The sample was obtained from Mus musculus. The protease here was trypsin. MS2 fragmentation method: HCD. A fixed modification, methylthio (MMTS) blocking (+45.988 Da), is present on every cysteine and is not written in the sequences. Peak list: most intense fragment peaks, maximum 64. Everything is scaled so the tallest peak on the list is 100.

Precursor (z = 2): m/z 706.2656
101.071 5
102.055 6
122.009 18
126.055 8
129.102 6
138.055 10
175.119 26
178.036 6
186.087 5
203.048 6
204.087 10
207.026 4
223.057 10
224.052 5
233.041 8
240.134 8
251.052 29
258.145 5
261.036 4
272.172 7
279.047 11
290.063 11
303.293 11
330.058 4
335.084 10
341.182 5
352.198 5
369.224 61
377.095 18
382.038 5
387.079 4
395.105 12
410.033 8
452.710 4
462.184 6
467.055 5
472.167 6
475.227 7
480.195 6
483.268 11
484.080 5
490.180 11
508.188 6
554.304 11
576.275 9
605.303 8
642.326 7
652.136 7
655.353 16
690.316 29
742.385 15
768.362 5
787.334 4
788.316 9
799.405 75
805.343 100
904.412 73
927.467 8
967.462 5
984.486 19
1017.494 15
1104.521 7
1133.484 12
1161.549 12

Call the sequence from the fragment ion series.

With a charge of 2+, the precursor at m/z 706.2656 amounts to 1410.517 Da as a neutral molecule.

y ladder from the C-terminus, baseline water + proton = 19.018:
y1 175.119: +156.101 = R
y2 272.172: +97.053 = P
y3 369.224: +97.052 = P
y4 483.268: +114.044 = N
y5 554.304: +71.036 = A
y6 655.353: +101.049 = T
y7 742.385: +87.032 = S
y8 799.405: +57.020 = G
y9 927.467: +128.062 = Q
y10 984.486: +57.019 = G
y11 1133.484: +148.998 = C(+45.99)
The last y ion falls 278.04 short of MH+, which corresponds to a gap, perhaps C(+45.99) + E

The steps fix <278.04>CGQGSTANPPR, where a mass stands for residues that they leave open.

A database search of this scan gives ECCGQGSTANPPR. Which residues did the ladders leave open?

278.04 Da is EC(+45.99), whose residues add up to 278.039.
The peptide's calculated mass is 1410.515 Da.

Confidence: 99%
Interpreted peaks:
y1: 175.119
y2: 272.172
y3: 369.224
y4: 483.268
y5: 554.304
y6: 655.353
y7: 742.385
y8: 799.405
y9: 927.467
y10: 984.486
y11: 1133.484
b2: 279.047
y3-NH3: 352.198
y10-NH3: 967.462
b2-H2O: 261.036
b3-H2O: 410.033
b4-H2O: 467.055
b6-H2O: 652.136
a1: 102.055
a2: 251.052
int(CGQ): 335.084
int(CCGQ): 484.080
Q immonium: 101.071